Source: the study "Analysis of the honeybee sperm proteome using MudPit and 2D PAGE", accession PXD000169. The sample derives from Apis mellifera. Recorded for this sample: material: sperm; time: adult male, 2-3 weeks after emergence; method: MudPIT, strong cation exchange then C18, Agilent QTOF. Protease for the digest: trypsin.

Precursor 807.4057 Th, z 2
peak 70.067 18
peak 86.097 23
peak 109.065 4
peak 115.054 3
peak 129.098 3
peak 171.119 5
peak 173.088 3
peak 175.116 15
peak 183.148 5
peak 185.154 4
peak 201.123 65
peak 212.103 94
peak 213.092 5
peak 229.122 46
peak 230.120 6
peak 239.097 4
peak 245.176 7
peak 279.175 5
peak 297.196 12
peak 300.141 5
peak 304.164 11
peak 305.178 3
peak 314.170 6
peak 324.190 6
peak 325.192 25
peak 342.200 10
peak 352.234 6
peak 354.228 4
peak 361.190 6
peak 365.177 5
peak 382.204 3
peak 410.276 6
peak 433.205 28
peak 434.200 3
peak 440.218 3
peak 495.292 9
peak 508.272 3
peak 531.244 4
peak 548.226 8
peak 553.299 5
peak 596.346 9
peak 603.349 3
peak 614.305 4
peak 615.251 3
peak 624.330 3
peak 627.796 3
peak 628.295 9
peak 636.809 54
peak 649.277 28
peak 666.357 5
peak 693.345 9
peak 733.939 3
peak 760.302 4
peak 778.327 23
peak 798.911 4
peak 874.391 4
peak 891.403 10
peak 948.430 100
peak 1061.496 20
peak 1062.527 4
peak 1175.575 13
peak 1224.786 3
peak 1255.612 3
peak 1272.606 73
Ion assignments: y1 +R (175.116) | y2 +E (304.164) | y3 +E (433.205) | y4 +D (548.226) | y5 +T (649.277) | y6 +E (778.327) | y7 +L (891.403) | y8 +G (948.430) | y9 +I (1061.496) | y9++ (531.244) | y10 +N (1175.575) | y11 +P (1272.606) | y11++ (636.809) | y12++ +L (693.345) | b2 +DI (229.122) | b3 +L (342.200) | b5 +PN (553.299) | b6 +I (666.357) | y6-H2O (760.302) | y7-NH3 (874.391) | y11-NH3 (1255.612) | y11-H2O++ (627.796) | y11-NH3++ (628.295) | b3-H2O (324.190) | a2 (201.123) | prec-NH3++ (798.911) | internal PN (212.103) | internal LPN (325.192) | internal PNIG (382.204) | internal PNIGL (495.292) | internal PNIGLE (624.330) | Imm-P (70.067) | Imm-L/I (86.097)
Proposed peptides: {"DILPNIGLETDEER": 0.99}
Theoretical neutral mass: 1612.7944 Da
Mass error: +1.5 ppm
Intensity explained: 83%
Source protein: L-lactate dehydrogenase (LOC411187, A0A7M7MKW7)
Residues: 295-308
Neutral mass: 1612.797 Da
Stretches of unproven order: D1-I2